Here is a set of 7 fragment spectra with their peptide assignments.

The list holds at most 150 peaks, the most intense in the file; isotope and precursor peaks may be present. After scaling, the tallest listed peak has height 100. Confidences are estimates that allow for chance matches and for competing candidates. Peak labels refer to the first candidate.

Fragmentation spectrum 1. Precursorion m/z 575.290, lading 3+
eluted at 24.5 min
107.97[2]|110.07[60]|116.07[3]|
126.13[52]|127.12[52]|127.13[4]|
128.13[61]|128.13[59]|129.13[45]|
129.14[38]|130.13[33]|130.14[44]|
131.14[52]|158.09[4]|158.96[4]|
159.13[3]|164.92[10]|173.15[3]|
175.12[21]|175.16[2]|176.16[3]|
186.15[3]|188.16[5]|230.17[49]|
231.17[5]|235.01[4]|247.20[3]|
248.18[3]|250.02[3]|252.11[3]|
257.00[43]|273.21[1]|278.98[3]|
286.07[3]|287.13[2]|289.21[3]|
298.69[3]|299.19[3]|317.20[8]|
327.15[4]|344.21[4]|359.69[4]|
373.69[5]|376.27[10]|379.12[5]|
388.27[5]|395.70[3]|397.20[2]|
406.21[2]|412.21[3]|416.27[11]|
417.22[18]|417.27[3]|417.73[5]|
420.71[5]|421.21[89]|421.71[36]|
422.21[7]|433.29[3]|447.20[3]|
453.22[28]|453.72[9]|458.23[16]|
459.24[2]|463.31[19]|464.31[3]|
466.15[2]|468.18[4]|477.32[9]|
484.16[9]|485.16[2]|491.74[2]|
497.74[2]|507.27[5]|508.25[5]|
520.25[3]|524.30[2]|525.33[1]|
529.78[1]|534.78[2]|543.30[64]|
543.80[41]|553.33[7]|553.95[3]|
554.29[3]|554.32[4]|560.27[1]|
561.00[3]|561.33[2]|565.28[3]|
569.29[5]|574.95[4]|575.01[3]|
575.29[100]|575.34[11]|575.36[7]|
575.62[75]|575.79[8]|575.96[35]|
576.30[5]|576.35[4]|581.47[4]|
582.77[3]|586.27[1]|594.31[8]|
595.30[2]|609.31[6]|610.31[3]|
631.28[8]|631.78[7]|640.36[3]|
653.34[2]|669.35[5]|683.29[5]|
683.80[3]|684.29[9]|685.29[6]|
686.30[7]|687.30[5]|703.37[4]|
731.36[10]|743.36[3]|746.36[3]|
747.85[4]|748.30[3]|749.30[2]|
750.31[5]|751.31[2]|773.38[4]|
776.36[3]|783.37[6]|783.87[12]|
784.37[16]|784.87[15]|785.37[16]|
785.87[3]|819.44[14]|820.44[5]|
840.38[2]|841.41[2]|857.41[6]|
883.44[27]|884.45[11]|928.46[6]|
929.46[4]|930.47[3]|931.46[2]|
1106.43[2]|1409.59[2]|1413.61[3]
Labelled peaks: 376.27 (y1), 463.31 (y2), 841.41 (y6), 421.21 (y6++), 586.27 (y9++), 317.20 (b1), 416.27 (b2), 553.33 (b3), 640.36 (b4), 883.44 (b6), 631.28 (b10++), 412.21 (y6-H2O++), 289.21 (a1), 388.27 (a2), 525.33 (a3), 569.29 (prec-H2O+++), 575.29 (prec+++), 379.12 (int(PSGD(+21.98))), 466.15 (int(PSGD(+21.98)S)), 468.18 (int(HSQD)), 110.07 (immonium H), 230.17 (whole tag), 126.13 (tag reporter), 127.12 (tag reporter), 127.13 (tag reporter), 128.13 (tag reporter), 128.13 (tag reporter), 129.13 (tag reporter), 129.14 (tag reporter), 130.13 (tag reporter), 130.14 (tag reporter), 131.14 (tag reporter), 231.17 (whole tag M+1), 417.27 (b2 M+1), 421.71 (y6++ M+1), 422.21 (y6++ M+2), 464.31 (y2 M+1), 575.62 (prec+++ M+1), 575.96 (prec+++ M+2), 576.30 (prec+++ M+3), 631.78 (b10++ M+1), 884.45 (b6 M+1)
Top hit: (+229.16)-SVHSQDPSGDSK(+229.16) with a sodium ion in place of a proton (+21.982 Da); the site is not settled (fairly high)
Taxon: Mus musculus

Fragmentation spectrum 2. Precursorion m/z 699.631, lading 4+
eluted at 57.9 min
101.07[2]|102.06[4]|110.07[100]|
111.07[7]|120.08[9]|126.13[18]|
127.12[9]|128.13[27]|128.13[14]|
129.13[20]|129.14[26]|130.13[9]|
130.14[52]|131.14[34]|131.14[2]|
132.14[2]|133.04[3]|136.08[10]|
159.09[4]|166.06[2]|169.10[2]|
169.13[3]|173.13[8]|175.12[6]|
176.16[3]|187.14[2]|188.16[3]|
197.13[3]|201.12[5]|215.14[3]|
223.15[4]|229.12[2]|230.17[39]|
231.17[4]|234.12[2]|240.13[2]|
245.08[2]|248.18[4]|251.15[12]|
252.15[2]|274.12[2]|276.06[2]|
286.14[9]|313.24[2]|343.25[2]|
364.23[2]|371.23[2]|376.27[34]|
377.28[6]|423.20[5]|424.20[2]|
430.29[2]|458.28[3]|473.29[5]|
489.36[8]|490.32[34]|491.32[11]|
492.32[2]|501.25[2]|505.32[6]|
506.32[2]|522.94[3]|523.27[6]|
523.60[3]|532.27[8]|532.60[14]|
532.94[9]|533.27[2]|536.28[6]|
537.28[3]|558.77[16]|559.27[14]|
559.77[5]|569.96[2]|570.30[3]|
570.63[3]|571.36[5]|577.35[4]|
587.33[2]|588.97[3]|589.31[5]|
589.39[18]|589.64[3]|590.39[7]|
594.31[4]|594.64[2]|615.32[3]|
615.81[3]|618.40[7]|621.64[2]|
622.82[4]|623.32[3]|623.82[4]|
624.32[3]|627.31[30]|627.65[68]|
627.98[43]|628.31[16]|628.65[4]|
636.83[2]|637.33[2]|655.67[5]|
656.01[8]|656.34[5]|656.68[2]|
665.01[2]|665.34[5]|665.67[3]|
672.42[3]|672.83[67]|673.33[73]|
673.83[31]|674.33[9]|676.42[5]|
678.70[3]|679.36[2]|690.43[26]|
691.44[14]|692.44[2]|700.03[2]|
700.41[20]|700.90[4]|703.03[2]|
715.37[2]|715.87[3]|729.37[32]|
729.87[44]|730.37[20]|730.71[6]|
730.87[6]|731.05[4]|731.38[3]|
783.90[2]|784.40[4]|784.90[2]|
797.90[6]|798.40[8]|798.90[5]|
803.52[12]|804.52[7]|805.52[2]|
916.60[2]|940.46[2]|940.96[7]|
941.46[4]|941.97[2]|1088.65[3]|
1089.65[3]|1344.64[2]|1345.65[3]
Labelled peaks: 376.27 (y1), 490.32 (y2), 589.39 (y3), 690.43 (y4), 803.52 (y5), 916.60 (y6), 1088.65 (y8), 458.28 (b1), 587.33 (b2), 501.25 (b5++), 558.77 (b6++), 615.32 (b7++), 1344.64 (b8), 672.83 (b8++), 729.37 (b9++), 797.90 (b10++), 532.27 (b10+++), 569.96 (b11+++), 588.97 (b12+++), 940.46 (b13++), 627.31 (b13+++), 665.01 (b14+++), 473.29 (y2-NH3), 672.42 (y4-H2O), 570.30 (b2-NH3), 430.29 (a1), 173.13 (int(TV-CO)), 187.14 (int(LT-CO)), 197.13 (int(LT-H2O)), 201.12 (int(TV)), 215.14 (int(LT)), 223.15 (int(LH-CO)), 229.12 (int(DI)), 245.08 (int(ED)), 251.15 (int(LH)), 286.14 (int(LGD)), 364.23 (int(LHL)), 423.20 (int(HLGD)), 102.06 (immonium E), 110.07 (immonium H), 230.17 (whole tag), 126.13 (tag reporter), 127.12 (tag reporter), 128.13 (tag reporter), 128.13 (tag reporter), 129.13 (tag reporter), 129.14 (tag reporter), 130.13 (tag reporter), 130.14 (tag reporter), 131.14 (tag reporter), 131.14 (tag reporter), 111.07 (immonium H M+1), 132.14 (tag reporter M+1), 231.17 (whole tag M+1), 252.15 (int(LH) M+1), 377.28 (y1 M+1), 424.20 (int(HLGD) M+1), 491.32 (y2 M+1), 492.32 (y2 M+2), 532.60 (b10+++ M+1), 532.94 (b10+++ M+2), 533.27 (b10+++ M+3), 559.27 (b6++ M+1), 559.77 (b6++ M+2), 589.31 (b12+++ M+1), 589.64 (b12+++ M+2), 590.39 (y3 M+1), 615.81 (b7++ M+1), 673.33 (b8++ M+1), 673.83 (b8++ M+2), 674.33 (b8++ M+3), 691.44 (y4 M+1), 692.44 (y4 M+2), 729.87 (b9++ M+1), 730.37 (b9++ M+2), 730.87 (b9++ M+3), 798.40 (b10++ M+1), 798.90 (b10++ M+2), 804.52 (y5 M+1), 805.52 (y5 M+2), 1089.65 (y8 M+1), 1345.65 (b8 M+1)
Top hit: (+229.16)-K(+100.02)EREEDIDLHLGDILTVNK(+229.16) (fairly high)
Calculated mass: 2794.5118 Da | Taxon: Mus musculus

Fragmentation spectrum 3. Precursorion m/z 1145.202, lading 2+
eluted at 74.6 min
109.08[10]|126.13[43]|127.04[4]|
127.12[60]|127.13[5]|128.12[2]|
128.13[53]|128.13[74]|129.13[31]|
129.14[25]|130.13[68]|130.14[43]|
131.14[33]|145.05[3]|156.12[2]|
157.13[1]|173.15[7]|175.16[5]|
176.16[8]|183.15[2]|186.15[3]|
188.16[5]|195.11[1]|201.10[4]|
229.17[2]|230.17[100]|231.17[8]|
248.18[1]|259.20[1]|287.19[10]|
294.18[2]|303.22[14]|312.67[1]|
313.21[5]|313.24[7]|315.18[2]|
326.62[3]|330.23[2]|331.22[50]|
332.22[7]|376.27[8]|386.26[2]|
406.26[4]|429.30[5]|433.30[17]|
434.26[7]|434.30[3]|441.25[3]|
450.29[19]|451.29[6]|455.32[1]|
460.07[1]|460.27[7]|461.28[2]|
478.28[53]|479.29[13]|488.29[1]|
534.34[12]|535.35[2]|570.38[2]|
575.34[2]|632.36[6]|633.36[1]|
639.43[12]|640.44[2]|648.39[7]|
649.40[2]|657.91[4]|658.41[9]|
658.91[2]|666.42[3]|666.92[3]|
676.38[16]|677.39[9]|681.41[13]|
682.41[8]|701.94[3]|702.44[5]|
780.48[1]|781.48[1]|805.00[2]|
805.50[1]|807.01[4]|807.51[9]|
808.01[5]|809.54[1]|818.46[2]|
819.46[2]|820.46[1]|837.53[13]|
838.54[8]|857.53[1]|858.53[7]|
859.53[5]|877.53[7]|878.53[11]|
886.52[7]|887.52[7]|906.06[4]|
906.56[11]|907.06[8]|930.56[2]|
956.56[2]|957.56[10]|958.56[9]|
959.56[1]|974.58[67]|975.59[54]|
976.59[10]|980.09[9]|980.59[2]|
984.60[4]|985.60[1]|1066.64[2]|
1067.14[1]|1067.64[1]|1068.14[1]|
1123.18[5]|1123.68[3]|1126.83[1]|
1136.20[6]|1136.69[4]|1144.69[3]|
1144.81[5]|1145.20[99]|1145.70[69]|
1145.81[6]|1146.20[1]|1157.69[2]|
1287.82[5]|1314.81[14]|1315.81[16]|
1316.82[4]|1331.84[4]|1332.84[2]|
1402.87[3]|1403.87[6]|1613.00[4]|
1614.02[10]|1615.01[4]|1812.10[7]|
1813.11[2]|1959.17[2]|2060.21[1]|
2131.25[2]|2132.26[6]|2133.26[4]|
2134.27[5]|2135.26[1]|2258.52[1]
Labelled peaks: 376.27 (y1), 433.30 (y2), 534.34 (y3), 681.41 (y4), 780.48 (y5), 877.53 (y6), 974.58 (y7), 1331.84 (y8), 666.42 (y8++), 1402.87 (y9), 701.94 (y9++), 1613.00 (y11), 807.01 (y11++), 857.53 (y12++), 906.06 (y13++), 331.22 (b1), 478.28 (b2), 575.34 (b3), 676.38 (b4), 886.52 (b6), 957.56 (b7), 1314.81 (b8), 657.91 (b8++), 956.56 (y7-H2O), 460.27 (b2-H2O), 303.22 (a1), 450.29 (a2), 648.39 (a4), 858.53 (a6), 1144.69 (prec++), 195.11 (int(PP)), 294.18 (int(PPV)), 429.30 (int(AK(+229.16))), 441.25 (int(PPVF)), 455.32 (int(K(+229.16)P)), 639.43 (int(PIAK(+229.16))), 837.53 (int(PTPIAK(+229.16))), 230.17 (whole tag), 126.13 (tag reporter), 127.12 (tag reporter), 127.13 (tag reporter), 128.12 (tag reporter), 128.13 (tag reporter), 128.13 (tag reporter), 129.13 (tag reporter), 129.14 (tag reporter), 130.13 (tag reporter), 130.14 (tag reporter), 131.14 (tag reporter), 231.17 (whole tag M+1), 332.22 (b1 M+1), 434.30 (y2 M+1), 451.29 (a2 M+1), 461.28 (b2-H2O M+1), 479.29 (b2 M+1), 535.35 (y3 M+1), 640.44 (int(PIAK(+229.16)) M+1), 658.41 (b8++ M+1), 658.91 (b8++ M+2), 666.92 (y8++ M+1), 677.39 (b4 M+1), 682.41 (y4 M+1), 702.44 (y9++ M+1), 781.48 (y5 M+1), 807.51 (y11++ M+1), 808.01 (y11++ M+2), 838.54 (int(PTPIAK(+229.16)) M+1), 859.53 (a6 M+1), 878.53 (y6 M+1), 887.52 (b6 M+1), 906.56 (y13++ M+1), 907.06 (y13++ M+2), 958.56 (b7 M+1), 959.56 (b7 M+2), 975.59 (y7 M+1), 976.59 (y7 M+2), 1145.20 (prec++ M+1), 1145.70 (prec++ M+2), 1146.20 (prec++ M+3), 1315.81 (b8 M+1), 1316.82 (b8 M+2), 1332.84 (y8 M+1), 1403.87 (y9 M+1)
Top hit: (+229.16)-TFPTPIAK(+229.16)PPVFTGK(+229.16) with an M+1 precursor (high)
Calculated mass: 2287.3913 Da | Taxon: Mus musculus

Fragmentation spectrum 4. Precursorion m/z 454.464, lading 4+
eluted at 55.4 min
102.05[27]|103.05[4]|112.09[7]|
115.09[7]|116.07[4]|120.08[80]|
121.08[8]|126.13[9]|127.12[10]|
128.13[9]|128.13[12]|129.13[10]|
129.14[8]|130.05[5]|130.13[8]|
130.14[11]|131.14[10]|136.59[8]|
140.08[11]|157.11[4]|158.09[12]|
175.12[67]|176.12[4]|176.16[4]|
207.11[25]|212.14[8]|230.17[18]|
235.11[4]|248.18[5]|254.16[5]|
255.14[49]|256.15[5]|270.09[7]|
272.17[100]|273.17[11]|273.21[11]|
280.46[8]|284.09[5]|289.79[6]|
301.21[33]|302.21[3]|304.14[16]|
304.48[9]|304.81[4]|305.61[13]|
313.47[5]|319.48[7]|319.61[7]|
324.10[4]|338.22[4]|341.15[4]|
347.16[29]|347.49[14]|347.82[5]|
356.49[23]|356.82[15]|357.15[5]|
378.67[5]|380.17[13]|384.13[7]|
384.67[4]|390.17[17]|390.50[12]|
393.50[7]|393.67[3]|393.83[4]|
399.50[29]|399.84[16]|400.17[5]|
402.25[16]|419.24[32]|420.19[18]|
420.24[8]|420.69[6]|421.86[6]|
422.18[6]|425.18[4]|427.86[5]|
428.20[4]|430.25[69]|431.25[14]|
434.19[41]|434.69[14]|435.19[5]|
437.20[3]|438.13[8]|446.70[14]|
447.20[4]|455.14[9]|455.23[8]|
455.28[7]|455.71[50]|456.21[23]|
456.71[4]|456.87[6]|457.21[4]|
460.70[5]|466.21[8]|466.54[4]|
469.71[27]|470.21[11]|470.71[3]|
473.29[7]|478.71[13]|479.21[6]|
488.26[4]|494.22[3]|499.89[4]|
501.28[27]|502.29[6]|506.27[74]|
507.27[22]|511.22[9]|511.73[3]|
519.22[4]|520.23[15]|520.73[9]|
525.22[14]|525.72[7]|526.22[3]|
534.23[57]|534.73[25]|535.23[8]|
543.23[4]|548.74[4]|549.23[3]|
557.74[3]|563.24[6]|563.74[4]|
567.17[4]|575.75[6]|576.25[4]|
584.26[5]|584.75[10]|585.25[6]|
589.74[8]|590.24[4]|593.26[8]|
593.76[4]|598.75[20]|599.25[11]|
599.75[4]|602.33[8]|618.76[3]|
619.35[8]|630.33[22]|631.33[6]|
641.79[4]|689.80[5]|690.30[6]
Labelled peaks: 175.12 (y1), 272.17 (y2), 136.59 (y2++), 419.24 (y3), 506.27 (y4), 619.35 (y5), 393.67 (y6++), 557.74 (y9++), 593.26 (y10++), 347.16 (y12++++), 301.21 (b1), 430.25 (b2), 501.28 (b3), 630.33 (b4), 157.11 (y1-H2O), 158.09 (y1-NH3), 254.16 (y2-H2O), 255.14 (y2-NH3), 488.26 (y4-H2O), 602.33 (y5-NH3), 384.67 (y6-H2O++), 548.74 (y9-H2O++), 549.23 (y9-NH3++), 584.26 (y10-H2O++), 584.75 (y10-NH3++), 273.21 (a1), 402.25 (a2), 473.29 (a3), 207.11 (int(SF-CO)), 235.11 (int(SF)), 102.05 (immonium E), 112.09 (immonium R-NH3), 120.08 (immonium F), 230.17 (whole tag), 126.13 (tag reporter), 127.12 (tag reporter), 128.13 (tag reporter), 128.13 (tag reporter), 129.13 (tag reporter), 129.14 (tag reporter), 130.13 (tag reporter), 130.14 (tag reporter), 131.14 (tag reporter), 121.08 (immonium F M+1), 176.12 (y1 M+1), 256.15 (y2-NH3 M+1), 273.17 (y2 M+1), 302.21 (b1 M+1), 420.24 (y3 M+1), 431.25 (b2 M+1), 502.29 (b3 M+1), 507.27 (y4 M+1), 585.25 (y10-NH3++ M+1), 593.76 (y10++ M+1), 631.33 (b4 M+1)
Top hit: (+229.16)-AEAEAQAEELSFPR with a calcium ion in place of two protons (+37.947 Da); the site is not settled (fairly high)

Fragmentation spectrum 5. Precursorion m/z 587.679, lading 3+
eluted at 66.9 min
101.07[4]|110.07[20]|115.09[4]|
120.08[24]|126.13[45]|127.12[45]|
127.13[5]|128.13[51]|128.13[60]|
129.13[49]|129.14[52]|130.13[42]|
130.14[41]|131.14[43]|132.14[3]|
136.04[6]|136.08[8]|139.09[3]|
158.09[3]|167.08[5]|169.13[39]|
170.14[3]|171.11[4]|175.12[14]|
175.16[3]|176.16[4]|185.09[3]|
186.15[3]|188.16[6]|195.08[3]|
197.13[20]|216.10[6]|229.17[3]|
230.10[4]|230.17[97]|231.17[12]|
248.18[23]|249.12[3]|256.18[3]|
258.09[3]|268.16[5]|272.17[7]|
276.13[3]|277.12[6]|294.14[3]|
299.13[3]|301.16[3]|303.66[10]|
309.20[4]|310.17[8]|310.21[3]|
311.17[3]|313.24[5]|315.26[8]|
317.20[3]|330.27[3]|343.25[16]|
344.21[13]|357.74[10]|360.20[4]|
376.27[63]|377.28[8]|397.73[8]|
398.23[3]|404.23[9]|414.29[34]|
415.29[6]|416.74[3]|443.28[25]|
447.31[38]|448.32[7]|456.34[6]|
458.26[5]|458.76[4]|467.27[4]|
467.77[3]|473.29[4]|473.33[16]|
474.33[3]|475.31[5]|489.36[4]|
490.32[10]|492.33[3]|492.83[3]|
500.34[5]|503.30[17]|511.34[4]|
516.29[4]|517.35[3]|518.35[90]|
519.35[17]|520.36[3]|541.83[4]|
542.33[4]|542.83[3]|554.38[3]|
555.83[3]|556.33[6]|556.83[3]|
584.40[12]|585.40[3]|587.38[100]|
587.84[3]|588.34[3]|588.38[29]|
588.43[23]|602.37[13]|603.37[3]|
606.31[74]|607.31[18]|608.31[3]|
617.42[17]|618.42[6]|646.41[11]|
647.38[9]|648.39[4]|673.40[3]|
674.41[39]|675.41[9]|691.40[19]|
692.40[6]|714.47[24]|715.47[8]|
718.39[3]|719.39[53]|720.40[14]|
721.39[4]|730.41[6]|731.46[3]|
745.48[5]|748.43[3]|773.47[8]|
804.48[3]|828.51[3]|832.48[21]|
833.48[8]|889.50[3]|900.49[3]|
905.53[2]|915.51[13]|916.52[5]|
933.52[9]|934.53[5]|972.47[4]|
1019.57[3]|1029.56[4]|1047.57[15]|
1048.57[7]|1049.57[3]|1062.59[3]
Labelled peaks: 376.27 (y1), 447.31 (y2), 518.35 (y3), 617.42 (y4), 714.47 (y5), 357.74 (y5++), 828.51 (y6), 344.21 (b1), 443.28 (b2), 606.31 (b3), 719.39 (b4), 832.48 (b5), 933.52 (b6), 1047.57 (b7), 915.51 (b6-H2O), 1029.56 (b7-H2O), 691.40 (a4), 804.48 (a5), 905.53 (a6), 1019.57 (a7), 268.16 (int(PVA)), 311.17 (int(NPV)), 230.17 (whole tag), 126.13 (tag reporter), 127.12 (tag reporter), 127.13 (tag reporter), 128.13 (tag reporter), 128.13 (tag reporter), 129.13 (tag reporter), 129.14 (tag reporter), 130.13 (tag reporter), 130.14 (tag reporter), 131.14 (tag reporter), 132.14 (tag reporter M+1), 231.17 (whole tag M+1), 377.28 (y1 M+1), 448.32 (y2 M+1), 519.35 (y3 M+1), 520.36 (y3 M+2), 607.31 (b3 M+1), 608.31 (b3 M+2), 618.42 (y4 M+1), 692.40 (a4 M+1), 715.47 (y5 M+1), 720.40 (b4 M+1), 721.39 (b4 M+2), 833.48 (b5 M+1), 916.52 (b6-H2O M+1), 934.53 (b6 M+1), 1048.57 (b7 M+1), 1049.57 (b7 M+2)
Top hit: (+229.16)-NVM(+31.99)ILTNPVAAK(+229.16) (fairly high)
Calculated mass: 1760.0272 Da | Taxon: Mus musculus

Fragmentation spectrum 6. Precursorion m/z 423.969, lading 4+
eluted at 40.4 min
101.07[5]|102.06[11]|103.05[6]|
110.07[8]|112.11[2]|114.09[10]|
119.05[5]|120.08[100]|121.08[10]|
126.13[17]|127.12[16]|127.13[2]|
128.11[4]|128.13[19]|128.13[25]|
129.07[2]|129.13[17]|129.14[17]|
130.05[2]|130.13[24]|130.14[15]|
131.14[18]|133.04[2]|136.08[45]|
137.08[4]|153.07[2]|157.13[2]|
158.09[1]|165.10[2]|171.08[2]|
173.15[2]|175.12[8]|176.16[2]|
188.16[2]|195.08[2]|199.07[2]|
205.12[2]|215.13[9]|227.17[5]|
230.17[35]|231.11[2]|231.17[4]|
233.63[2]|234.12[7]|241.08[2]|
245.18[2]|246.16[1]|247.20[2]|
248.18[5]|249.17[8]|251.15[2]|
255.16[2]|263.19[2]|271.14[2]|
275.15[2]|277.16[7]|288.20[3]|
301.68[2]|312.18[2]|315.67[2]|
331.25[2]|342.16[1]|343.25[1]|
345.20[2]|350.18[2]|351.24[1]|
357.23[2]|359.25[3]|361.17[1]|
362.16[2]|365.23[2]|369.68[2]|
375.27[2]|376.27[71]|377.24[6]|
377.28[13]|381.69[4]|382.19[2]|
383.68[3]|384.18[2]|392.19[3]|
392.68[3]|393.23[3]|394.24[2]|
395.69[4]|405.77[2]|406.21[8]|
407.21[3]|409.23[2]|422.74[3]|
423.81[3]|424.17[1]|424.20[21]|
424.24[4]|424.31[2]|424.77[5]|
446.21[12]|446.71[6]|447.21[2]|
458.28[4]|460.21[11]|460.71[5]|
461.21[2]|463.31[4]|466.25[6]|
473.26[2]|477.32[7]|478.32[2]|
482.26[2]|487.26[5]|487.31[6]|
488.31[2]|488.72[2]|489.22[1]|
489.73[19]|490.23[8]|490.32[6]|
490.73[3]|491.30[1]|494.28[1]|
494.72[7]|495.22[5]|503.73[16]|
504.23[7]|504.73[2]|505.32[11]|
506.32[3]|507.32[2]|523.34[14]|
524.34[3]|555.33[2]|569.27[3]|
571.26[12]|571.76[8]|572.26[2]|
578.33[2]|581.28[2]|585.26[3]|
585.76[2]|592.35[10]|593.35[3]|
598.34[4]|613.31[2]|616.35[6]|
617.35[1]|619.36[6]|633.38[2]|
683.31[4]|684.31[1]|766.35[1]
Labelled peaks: 376.27 (y1), 523.34 (y2), 345.20 (b1), 251.15 (b2++), 315.67 (b3++), 395.69 (b4++), 460.21 (b5++), 503.73 (b6++), 585.26 (b7++), 359.25 (y1-NH3), 613.31 (b3-NH3), 494.72 (b6-H2O++), 102.06 (immonium E), 120.08 (immonium F), 133.04 (immonium C(cam)), 136.08 (immonium Y), 230.17 (whole tag), 126.13 (tag reporter), 127.12 (tag reporter), 127.13 (tag reporter), 128.13 (tag reporter), 128.13 (tag reporter), 129.13 (tag reporter), 129.14 (tag reporter), 130.13 (tag reporter), 130.14 (tag reporter), 131.14 (tag reporter), 121.08 (immonium F M+1), 137.08 (immonium Y M+1), 231.17 (whole tag M+1), 377.28 (y1 M+1), 460.71 (b5++ M+1), 461.21 (b5++ M+2), 495.22 (b6-H2O++ M+1), 504.23 (b6++ M+1), 504.73 (b6++ M+2), 524.34 (y2 M+1), 585.76 (b7++ M+1)
Top hit: (+229.16)-DREC(+57.02)ESYFK(+229.16) with an M+1 precursor (fairly high)
Calculated mass: 1690.8391 Da | Taxon: Mus musculus

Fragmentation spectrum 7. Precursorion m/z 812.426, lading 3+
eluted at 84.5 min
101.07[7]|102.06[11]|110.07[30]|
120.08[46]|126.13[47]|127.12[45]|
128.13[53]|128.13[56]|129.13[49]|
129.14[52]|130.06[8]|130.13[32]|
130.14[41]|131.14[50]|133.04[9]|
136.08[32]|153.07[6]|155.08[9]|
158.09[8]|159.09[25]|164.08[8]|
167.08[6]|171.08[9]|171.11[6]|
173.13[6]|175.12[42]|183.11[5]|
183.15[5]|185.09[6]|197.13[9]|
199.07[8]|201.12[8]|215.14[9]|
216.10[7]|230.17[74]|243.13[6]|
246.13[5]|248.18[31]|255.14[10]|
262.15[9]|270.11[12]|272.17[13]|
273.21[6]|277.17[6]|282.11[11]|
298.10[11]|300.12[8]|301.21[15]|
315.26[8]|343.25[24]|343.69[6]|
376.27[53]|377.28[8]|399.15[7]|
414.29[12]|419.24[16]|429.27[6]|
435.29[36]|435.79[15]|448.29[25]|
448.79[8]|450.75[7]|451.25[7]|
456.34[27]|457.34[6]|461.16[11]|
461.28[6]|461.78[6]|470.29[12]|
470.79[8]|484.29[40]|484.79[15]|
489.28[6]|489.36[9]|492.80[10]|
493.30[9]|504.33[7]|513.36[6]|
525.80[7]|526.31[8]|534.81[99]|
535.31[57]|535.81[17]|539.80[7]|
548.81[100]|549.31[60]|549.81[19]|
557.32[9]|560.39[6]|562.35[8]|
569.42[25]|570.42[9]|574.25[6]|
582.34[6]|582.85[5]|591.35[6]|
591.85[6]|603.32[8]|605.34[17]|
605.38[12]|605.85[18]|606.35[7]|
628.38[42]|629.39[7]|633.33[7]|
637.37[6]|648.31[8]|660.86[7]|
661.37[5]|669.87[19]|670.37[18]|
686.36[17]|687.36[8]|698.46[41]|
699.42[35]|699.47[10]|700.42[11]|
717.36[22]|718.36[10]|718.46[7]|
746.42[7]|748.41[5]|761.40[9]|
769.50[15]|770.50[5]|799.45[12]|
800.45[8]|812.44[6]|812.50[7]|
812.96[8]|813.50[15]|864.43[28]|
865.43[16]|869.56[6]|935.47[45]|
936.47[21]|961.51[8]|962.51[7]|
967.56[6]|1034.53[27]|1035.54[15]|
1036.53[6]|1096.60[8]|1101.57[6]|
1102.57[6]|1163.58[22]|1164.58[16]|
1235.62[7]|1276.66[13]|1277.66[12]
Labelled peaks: 175.12 (y1), 272.17 (y2), 419.24 (y3), 648.31 (y5), 761.40 (y6), 961.51 (y8), 301.21 (b1), 429.27 (b2), 557.32 (b3), 799.45 (b5), 1101.57 (b8), 158.09 (y1-NH3), 255.14 (y2-NH3), 273.21 (a1), 101.07 (immonium Q), 102.06 (immonium E), 120.08 (immonium F), 133.04 (immonium C(cam)), 230.17 (whole tag), 126.13 (tag reporter), 127.12 (tag reporter), 128.13 (tag reporter), 128.13 (tag reporter), 129.13 (tag reporter), 129.14 (tag reporter), 130.13 (tag reporter), 130.14 (tag reporter), 131.14 (tag reporter), 800.45 (b5 M+1), 962.51 (y8 M+1), 1102.57 (b8 M+1)
Top hit: (+229.16)-AQQELTSNVC(+57.02)LSILNDFPR with an M+1 precursor (fairly high)
Calculated mass: 2433.2525 Da | Taxon: Mus musculus

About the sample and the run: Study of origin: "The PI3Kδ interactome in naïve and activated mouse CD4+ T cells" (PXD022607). Sample from Mus musculus. Sample details: material: CD4+ T cell blasts; extract: streptavidin affinity purification; mixed: p110δ-AviTag vs control pull-down, unstimulated vs TCR-stimulated. Peptides were generated by digestion with trypsin. Which instrument and fragmentation? Q Exactive Plus and HCD.